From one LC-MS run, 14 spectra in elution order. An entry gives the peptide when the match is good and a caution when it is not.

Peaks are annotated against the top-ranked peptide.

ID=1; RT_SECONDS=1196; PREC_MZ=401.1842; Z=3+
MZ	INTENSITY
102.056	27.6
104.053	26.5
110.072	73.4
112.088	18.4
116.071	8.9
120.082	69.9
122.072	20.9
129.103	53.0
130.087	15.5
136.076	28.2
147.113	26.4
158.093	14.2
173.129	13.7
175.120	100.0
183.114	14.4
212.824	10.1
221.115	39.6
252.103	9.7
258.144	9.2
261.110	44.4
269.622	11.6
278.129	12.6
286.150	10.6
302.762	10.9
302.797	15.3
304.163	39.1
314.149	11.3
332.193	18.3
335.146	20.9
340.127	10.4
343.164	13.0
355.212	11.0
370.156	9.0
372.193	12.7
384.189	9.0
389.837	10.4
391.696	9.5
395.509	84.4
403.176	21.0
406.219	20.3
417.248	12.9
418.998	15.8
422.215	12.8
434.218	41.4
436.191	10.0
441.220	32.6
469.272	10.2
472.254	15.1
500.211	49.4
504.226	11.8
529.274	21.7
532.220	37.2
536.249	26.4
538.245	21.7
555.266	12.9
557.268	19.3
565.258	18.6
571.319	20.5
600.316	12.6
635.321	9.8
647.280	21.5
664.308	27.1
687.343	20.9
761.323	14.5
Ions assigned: 102.06 immonium E; 110.07 immonium H; 112.09 immonium R-17; 120.08 immonium F; 158.09 y(1)-17; 175.12 y(1); 221.12 y(3)^2; 269.62 y(4)-17^2; 286.15 a(2); 304.16 y(2); 314.15 b(2); 395.51 p-17^3; 436.19 y(7)-17^2; 441.22 y(3); 500.21 b(4); 538.25 y(4)-17; 555.27 y(4); 647.28 b(5); 761.32 b(6)
Possible peptides:
1) [Formyl]-ERGEFNHER [0.60]

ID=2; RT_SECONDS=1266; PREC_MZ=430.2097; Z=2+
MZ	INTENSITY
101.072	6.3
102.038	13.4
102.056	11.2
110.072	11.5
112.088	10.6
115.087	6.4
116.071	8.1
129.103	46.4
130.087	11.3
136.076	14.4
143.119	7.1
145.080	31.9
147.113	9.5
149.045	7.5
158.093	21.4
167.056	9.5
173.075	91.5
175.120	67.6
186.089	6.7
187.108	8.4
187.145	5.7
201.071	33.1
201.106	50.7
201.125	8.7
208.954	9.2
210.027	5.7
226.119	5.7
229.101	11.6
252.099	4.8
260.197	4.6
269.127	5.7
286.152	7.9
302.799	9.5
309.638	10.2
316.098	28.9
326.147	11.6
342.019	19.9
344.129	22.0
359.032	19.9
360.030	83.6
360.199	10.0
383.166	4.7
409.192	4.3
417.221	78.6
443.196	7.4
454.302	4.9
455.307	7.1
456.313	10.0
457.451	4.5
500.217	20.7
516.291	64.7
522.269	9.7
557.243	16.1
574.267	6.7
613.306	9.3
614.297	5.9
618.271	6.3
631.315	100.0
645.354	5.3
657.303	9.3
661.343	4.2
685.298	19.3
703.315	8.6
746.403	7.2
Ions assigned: none made
Possible peptides: none found

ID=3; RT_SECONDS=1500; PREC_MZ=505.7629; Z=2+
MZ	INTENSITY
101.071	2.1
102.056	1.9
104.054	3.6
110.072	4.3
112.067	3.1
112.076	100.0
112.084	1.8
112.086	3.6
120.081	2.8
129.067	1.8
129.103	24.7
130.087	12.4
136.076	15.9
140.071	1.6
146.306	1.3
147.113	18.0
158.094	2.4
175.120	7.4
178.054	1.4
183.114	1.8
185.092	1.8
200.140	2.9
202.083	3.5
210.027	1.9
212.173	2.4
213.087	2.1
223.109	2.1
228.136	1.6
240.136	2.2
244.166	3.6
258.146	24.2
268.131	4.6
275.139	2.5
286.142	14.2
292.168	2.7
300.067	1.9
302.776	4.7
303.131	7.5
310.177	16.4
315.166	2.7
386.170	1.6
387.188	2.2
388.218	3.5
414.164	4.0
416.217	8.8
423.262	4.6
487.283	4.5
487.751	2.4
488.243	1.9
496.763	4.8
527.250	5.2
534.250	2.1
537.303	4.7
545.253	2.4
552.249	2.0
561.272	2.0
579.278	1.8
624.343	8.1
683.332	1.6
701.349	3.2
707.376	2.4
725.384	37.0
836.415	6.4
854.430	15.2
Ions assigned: 102.06 immonium E; 129.10 a(1); 130.09 y(1)-17; 136.08 immonium Y; 147.11 y(1); 200.14 internal NL-28; 202.08 internal SN; 228.14 internal NL; 258.15 a(2); 268.13 b(2)-18; 286.14 b(2); 292.17 y(2)-18; 303.13 internal TSN; 310.18 y(2); 315.17 internal SNL; 387.19 b(3); 416.22 internal TSNL; 423.26 y(3); 496.76 p-18^2; 537.30 y(4); 624.34 y(5); 683.33 b(6)-18; 701.35 b(6); 707.38 y(6)-18; 725.38 y(6); 836.42 y(7)-18; 854.43 y(7)
Possible peptides:
1) [Formyl]-KETSNLYK [0.70]
2) K[Formyl]ETSNLYK [0.20]

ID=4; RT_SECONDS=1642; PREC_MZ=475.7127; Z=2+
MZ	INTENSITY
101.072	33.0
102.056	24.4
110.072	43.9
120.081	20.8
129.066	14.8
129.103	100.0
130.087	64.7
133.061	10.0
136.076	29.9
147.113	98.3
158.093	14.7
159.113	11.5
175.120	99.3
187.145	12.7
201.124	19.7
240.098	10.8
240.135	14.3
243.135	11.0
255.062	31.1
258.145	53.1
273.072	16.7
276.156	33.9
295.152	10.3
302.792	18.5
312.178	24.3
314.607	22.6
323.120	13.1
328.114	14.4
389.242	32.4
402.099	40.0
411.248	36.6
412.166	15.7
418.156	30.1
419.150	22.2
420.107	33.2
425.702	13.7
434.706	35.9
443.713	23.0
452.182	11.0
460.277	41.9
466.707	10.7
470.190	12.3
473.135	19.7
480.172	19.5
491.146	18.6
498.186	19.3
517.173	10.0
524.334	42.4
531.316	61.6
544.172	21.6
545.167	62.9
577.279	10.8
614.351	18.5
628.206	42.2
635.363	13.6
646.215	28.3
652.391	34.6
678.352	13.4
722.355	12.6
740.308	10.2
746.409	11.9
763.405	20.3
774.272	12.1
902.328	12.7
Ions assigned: 102.06 immonium E; 129.10 y(1)-18; 130.09 y(1)-17; 147.11 y(1); 255.06 b(2)-18; 258.15 y(2)-18; 273.07 b(2); 276.16 y(2); 389.24 y(3); 402.10 b(3)-18; 420.11 b(3); 443.71 p-64^2; 460.28 y(4); 466.71 p-18^2; 473.14 b(4)-18; 491.15 b(4); 498.19 b(5)-64; 531.32 y(5); 544.17 b(5)-18; 614.35 y(6)-64; 678.35 y(6); 740.31 b(7)-64
Possible peptides:
1) [Formyl]-EDM[Oxidation]AALEK [0.70]

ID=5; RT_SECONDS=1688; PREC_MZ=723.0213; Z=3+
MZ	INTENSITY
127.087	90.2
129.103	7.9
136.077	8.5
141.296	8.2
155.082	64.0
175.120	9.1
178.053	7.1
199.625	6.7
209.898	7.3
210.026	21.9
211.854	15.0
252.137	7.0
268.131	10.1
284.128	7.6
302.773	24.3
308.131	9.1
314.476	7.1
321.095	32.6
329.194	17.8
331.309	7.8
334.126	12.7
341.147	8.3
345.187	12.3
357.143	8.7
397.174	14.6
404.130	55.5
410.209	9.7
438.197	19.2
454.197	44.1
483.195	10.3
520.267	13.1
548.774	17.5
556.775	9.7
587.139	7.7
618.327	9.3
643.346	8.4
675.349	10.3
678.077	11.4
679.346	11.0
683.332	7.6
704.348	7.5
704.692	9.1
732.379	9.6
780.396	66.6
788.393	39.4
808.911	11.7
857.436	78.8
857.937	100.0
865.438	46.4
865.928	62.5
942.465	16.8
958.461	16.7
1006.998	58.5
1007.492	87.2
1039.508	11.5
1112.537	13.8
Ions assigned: 127.09 a(2); 155.08 b(2); 175.12 y(1); 252.14 b(3); 268.13 internal P[Oxidation]GP; 329.19 y(3); 341.15 internal GEPG; 357.14 internal GEP[Oxidation]G; 397.17 internal PGEP[Oxidation]; 438.20 b(5); 454.20 internal PGEP[Oxidation]G; 520.27 y(10)^2; 548.77 y(11)^2; 643.35 y(6); 675.35 y(14)^2; 780.40 y(16)^2; 808.91 y(17)^2; 865.44 y(18)^2; 942.47 y(9); 958.46 y(20)^2; 1007.00 y(21)^2; 1007.49 y(21)^2 iso1; 1039.51 y(10)
Possible peptides:
1) GPPGEP[Oxidation]GPP[Oxidation]GPVGPP[Oxidation]GEKGEPGR [0.40]
2) GPPGEP[Oxidation]GPP[Oxidation]GPVGPPGEKGEP[Oxidation]GR [0.15]
3) GPP[Oxidation]GEPGPP[Oxidation]GPVGPP[Oxidation]GEKGEPGR [0.10]

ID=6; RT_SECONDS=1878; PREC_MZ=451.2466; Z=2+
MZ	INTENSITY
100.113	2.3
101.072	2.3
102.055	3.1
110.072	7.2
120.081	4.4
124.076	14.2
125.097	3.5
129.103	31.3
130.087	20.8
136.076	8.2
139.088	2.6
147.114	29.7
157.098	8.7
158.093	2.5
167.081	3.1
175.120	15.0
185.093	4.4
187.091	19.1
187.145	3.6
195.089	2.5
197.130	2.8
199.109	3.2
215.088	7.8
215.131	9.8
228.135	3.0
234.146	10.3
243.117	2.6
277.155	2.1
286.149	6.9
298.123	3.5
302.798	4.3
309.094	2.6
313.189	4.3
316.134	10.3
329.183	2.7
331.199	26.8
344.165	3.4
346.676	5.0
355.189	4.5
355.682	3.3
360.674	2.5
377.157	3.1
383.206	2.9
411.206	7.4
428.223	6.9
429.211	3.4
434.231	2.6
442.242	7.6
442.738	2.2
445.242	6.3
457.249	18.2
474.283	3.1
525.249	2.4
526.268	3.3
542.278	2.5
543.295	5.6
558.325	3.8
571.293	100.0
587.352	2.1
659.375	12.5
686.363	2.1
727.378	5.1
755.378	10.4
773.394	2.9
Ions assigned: none made
Possible peptides: unassigned

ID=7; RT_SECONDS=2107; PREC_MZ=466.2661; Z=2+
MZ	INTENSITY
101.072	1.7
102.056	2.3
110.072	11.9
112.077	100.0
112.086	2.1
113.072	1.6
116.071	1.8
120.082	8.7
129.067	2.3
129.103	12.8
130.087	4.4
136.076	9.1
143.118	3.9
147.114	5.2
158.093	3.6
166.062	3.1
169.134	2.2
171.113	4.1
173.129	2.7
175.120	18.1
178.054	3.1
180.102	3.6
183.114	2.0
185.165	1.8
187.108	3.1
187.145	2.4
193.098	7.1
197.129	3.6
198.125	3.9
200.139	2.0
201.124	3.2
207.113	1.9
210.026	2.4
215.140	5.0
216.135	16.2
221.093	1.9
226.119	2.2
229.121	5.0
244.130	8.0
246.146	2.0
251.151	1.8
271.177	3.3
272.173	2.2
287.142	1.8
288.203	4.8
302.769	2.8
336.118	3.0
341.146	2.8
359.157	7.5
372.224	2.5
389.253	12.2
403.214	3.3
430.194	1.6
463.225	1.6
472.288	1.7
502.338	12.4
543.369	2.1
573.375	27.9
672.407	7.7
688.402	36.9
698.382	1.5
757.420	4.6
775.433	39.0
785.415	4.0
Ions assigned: 129.10 a(1); 158.09 y(1)-17; 175.12 y(1); 187.15 internal LT-28; 197.13 internal LT-18; 215.14 internal LT; 216.14 a(2); 226.12 b(2)-18; 244.13 b(2); 271.18 y(2)-17; 288.20 y(2); 341.15 b(3)-18; 359.16 b(3); 372.22 y(3)-17; 389.25 y(3); 430.19 b(4); 502.34 y(4); 573.38 y(5); 688.40 y(6); 757.42 b(7); 775.43 y(7)
Possible peptides:
1) [Formyl]-KSDALTLR [0.65]
2) K[Formyl]SDALTLR [0.20]

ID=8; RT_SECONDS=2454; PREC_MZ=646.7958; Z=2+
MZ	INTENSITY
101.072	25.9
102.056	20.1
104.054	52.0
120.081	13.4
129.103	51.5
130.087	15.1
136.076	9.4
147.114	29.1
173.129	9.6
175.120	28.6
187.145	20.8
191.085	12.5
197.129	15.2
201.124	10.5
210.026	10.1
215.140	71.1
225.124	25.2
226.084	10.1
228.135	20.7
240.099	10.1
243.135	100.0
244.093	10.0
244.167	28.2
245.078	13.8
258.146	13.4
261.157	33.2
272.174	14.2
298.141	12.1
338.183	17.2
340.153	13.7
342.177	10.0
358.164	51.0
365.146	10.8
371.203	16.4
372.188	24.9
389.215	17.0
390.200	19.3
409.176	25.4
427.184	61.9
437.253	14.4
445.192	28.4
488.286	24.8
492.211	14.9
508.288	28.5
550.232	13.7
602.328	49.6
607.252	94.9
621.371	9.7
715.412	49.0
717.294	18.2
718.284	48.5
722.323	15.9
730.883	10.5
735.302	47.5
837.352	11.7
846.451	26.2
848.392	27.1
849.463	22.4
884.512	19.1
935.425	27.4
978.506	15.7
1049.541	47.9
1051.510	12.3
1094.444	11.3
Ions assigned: 101.07 immonium Q; 102.06 a(1); 129.10 y(1)-18; 130.09 y(1)-17; 147.11 y(1); 173.13 internal SL-28; 201.12 internal SL; 215.14 a(2); 225.12 b(2)-18; 226.08 internal NE-18; 243.14 b(2); 244.09 internal NE; 258.15 y(2)-18; 340.15 b(3)-18; 358.16 b(3); 372.19 y(3)-18; 390.20 y(3); 427.18 b(4)-18; 445.19 b(4); 550.23 y(4); 607.25 y(5); 717.29 y(6)-18; 718.28 y(6)-17; 735.30 y(6); 848.39 y(7); 935.43 y(8)
Possible peptides:
1) [Formyl]-TLDSLQGC[Carbamidomethyl]NEK [0.85]

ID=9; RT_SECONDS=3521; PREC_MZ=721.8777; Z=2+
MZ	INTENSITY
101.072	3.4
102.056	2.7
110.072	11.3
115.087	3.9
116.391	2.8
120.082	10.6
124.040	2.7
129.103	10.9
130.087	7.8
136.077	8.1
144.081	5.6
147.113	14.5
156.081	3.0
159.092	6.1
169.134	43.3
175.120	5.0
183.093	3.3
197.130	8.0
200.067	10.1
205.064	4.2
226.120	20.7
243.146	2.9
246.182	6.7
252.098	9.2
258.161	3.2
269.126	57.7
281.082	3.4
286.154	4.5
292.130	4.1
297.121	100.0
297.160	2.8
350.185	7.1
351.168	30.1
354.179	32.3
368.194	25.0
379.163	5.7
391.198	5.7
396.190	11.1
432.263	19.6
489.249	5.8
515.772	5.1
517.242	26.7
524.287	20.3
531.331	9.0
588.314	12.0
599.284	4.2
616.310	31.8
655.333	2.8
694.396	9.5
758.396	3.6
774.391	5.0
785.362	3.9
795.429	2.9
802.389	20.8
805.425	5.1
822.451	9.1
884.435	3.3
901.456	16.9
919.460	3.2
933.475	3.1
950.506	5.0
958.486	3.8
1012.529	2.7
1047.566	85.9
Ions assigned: 101.07 immonium Q; 129.10 y(1)-18; 130.09 y(1)-17; 136.08 immonium Y; 147.11 y(1); 159.09 immonium W; 169.13 internal PV-28; 197.13 internal PV; 200.07 b(2); 226.12 internal PQ; 246.18 y(2); 258.16 internal VW-28; 269.13 a(3); 286.15 internal VW; 292.13 internal QY; 297.12 b(3); 354.18 internal PQQ; 368.19 a(4); 379.16 b(4)-17; 391.20 internal QYV; 396.19 b(4); 432.26 y(3); 515.77 y(8)-17^2; 517.24 internal PQQY; 524.29 y(8)^2; 531.33 y(4); 616.31 internal PQQYV; 694.40 y(5); 802.39 internal PQQYVW; 805.43 y(6)-17; 822.45 y(6); 950.51 y(7); 1047.57 y(8)
Possible peptides:
1) [Formyl]-GNPVPQQYVWVK [0.85]

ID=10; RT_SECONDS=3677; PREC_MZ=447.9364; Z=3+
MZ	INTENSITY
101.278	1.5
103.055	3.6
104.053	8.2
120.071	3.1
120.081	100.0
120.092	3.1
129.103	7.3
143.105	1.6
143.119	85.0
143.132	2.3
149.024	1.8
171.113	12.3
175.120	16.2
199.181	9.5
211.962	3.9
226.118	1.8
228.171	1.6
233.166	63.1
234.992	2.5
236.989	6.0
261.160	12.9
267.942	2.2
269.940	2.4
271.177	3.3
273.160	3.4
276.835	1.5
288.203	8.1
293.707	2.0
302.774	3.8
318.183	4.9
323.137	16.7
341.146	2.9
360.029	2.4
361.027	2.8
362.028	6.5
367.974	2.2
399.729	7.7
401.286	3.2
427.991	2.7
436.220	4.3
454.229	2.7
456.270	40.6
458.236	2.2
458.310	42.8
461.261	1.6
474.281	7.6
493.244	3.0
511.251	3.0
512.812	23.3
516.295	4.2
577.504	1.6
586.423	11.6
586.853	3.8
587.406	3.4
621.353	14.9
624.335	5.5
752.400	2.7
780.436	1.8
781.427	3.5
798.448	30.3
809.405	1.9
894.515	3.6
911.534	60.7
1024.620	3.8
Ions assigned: 120.08 immonium F; 143.12 a(2); 171.11 b(2); 175.12 y(1); 233.17 internal LF-28; 261.16 internal LF; 271.18 y(2)-17; 288.20 y(2); 293.71 y(5)^2; 318.18 b(3); 341.15 internal D[Dehydrated]DK; 399.73 y(7)^2; 401.29 y(3); 454.23 internal ID[Dehydrated]DK; 456.27 y(8)^2; 458.31 y(4); 512.81 y(9)^2; 780.44 y(7)-18; 781.43 y(7)-17; 798.45 y(7); 894.52 y(8)-17; 911.53 y(8); 1024.62 y(9)
Possible peptides:
1) GLFIID[Dehydrated]DKGILR [0.30]
2) GLFLID[Dehydrated]DKGILR [0.30]
3) GLFIIDD[Dehydrated]KGILR [0.25]

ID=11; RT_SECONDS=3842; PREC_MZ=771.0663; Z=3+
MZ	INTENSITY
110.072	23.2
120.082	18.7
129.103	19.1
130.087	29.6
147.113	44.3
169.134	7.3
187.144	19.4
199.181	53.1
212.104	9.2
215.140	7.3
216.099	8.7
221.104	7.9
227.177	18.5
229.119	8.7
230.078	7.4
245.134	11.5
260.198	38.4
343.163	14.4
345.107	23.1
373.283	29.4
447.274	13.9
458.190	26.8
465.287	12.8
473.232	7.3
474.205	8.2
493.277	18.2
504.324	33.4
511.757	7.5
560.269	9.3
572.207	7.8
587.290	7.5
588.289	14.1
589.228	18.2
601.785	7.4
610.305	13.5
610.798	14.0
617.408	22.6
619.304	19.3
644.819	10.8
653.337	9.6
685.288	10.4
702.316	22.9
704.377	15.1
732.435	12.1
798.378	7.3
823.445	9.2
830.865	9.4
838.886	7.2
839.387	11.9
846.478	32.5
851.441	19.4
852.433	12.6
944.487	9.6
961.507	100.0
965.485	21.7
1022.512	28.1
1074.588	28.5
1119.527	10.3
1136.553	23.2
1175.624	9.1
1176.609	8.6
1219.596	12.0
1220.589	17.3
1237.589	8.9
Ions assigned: 110.07 immonium H; 120.08 immonium F; 129.10 y(1)-18; 130.09 y(1)-17; 147.11 y(1); 187.14 y(3)^2; 212.10 internal PN; 215.14 internal IT; 216.10 internal NT; 227.18 a(2); 229.12 internal LD; 230.08 internal DN; 245.13 internal IM; 260.20 y(2); 343.16 internal LDN; 345.11 internal DND; 373.28 y(3); 458.19 internal LDND; 465.29 a(4); 474.21 internal NDIM; 493.28 b(4); 504.32 y(4); 511.76 b(9)^2; 560.27 b(10)-17^2; 610.31 b(11)-18^2; 617.41 y(5); 619.30 b(11)^2; 704.38 b(6); 732.44 y(6); 823.45 a(7); 838.89 b(15)-18^2; 839.39 b(15)-17^2; 846.48 y(7); 851.44 b(7); 852.43 y(15)-18^2; 944.49 y(8)-17; 961.51 y(8); 965.49 b(8); 1022.51 b(9); 1074.59 y(9); 1119.53 b(10)-17; 1136.55 b(10); 1219.60 b(11)-18; 1237.59 b(11)
Possible peptides:
1) [Formyl]-IITHPNFNGNTLDNDIMLIK [0.40]
2) IIT[Formyl]HPNFNGNTLDNDIMLIK [0.40]

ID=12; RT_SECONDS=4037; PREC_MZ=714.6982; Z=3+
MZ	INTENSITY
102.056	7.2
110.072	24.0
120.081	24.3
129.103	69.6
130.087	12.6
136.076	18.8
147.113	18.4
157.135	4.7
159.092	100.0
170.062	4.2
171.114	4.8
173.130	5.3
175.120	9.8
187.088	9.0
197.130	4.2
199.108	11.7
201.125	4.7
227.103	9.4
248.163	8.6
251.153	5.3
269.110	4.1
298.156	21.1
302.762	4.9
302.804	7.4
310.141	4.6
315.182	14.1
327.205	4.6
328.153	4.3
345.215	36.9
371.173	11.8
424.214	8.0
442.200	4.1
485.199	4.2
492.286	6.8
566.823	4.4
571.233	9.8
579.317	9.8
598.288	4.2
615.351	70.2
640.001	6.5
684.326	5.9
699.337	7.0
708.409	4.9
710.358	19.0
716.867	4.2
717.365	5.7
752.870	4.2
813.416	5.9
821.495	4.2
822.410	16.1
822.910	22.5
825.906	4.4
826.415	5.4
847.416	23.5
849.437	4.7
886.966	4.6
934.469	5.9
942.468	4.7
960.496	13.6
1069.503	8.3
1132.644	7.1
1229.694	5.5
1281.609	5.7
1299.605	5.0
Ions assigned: 102.06 immonium E; 110.07 immonium H; 120.08 immonium F; 129.10 y(1)-18; 130.09 y(1)-17; 147.11 y(1); 159.09 immonium W; 171.11 internal PT-28; 199.11 internal PT; 227.10 internal PE; 248.16 y(2); 251.15 internal LH; 269.11 internal HM; 310.14 internal PET-18; 315.18 internal WK; 327.21 y(3)-18; 328.15 internal PET; 345.22 y(3); 371.17 b(3); 424.21 y(7)^2; 492.29 y(4); 579.32 y(5); 684.33 internal PETNEI; 710.36 y(6); 716.87 b(12)^2; 717.37 b(12)^2 iso1; 822.41 y(14)^2; 822.91 y(14)^2 iso1; 825.91 b(14)^2; 826.42 b(7); 847.42 y(7); 960.50 y(8); 1069.50 b(9)
Possible peptides:
1) [Formyl]-GVWKPETNEILHMSFPTK [0.80]

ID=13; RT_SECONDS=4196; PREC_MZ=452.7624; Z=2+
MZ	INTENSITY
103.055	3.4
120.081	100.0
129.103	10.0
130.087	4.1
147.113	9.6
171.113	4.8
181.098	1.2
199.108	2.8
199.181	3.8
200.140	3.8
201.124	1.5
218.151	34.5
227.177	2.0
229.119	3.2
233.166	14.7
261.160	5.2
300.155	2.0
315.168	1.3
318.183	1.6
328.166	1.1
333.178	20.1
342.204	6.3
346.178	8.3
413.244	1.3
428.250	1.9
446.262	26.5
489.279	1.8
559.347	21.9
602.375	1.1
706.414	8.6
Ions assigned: 120.08 immonium F; 129.10 y(1)-18; 130.09 y(1)-17; 147.11 y(1); 171.11 a(2); 181.10 b(2)-18; 199.11 b(2); 199.18 internal II-28; 200.14 y(2)-18; 201.12 y(2)-17; 218.15 y(2); 227.18 internal II; 229.12 internal ID; 233.17 internal LF-28; 261.16 internal LF; 300.16 internal IDA; 315.17 y(3)-18; 318.18 a(3); 328.17 b(3)-18; 333.18 y(3); 342.20 internal IID; 346.18 b(3); 413.24 internal IIDA; 428.25 y(4)-18; 446.26 y(4); 559.35 y(5); 706.41 y(6)
Possible peptides:
1) [Formyl]-GLFIIDAK [0.85]

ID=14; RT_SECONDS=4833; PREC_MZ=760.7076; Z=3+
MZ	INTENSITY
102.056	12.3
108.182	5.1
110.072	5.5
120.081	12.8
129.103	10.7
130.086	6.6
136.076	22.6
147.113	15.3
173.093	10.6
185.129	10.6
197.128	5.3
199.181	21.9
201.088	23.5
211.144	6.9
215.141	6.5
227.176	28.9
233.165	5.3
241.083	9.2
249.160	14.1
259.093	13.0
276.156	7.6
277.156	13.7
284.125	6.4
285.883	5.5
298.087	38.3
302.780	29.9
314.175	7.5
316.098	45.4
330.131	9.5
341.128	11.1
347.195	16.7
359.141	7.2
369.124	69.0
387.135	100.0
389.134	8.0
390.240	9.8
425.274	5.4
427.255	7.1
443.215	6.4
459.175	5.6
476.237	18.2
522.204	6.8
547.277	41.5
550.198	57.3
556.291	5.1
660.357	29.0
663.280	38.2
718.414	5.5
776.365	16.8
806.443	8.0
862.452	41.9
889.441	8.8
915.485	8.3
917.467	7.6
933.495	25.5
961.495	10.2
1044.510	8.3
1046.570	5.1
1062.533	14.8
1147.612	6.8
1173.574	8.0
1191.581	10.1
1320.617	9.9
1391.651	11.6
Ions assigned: 102.06 immonium E; 129.10 y(1)-18; 130.09 y(1)-17; 136.08 immonium Y; 147.11 y(1); 173.09 internal AT; 185.13 internal LA; 197.13 internal TI-18; 199.18 internal IL-28; 201.09 internal AE; 215.14 internal TI; 227.18 internal IL; 241.08 internal EE-18; 249.16 internal YI-28; 259.09 internal EE; 276.16 y(2); 277.16 internal YI; 298.09 b(3)-18; 316.10 b(3); 330.13 internal AEE; 347.20 y(3); 359.14 a(4); 369.12 b(4)-18; 387.14 b(4); 390.24 internal YIL; 427.26 internal LLAE; 443.22 internal LAEE; 459.18 internal AEEE; 476.24 y(4); 522.20 a(5); 547.28 y(5); 550.20 b(5); 660.36 y(6); 663.28 b(6); 776.37 b(7); 862.45 y(8); 889.44 b(8); 915.49 y(9)-18; 933.50 y(9); 1044.51 y(10)-18; 1062.53 y(10); 1173.57 y(11)-18; 1191.58 y(11); 1320.62 y(12); 1391.65 y(13)
Possible peptides:
1) C[Pyro-carbamidomethyl]ATAYILLAEEEATTIAEAEK [0.70]

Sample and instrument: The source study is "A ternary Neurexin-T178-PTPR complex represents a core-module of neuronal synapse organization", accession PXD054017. Organisms in this study: Mus musculus and Rattus norvegicus. The sample was digested using trypsin. The fragmentation method was HCD.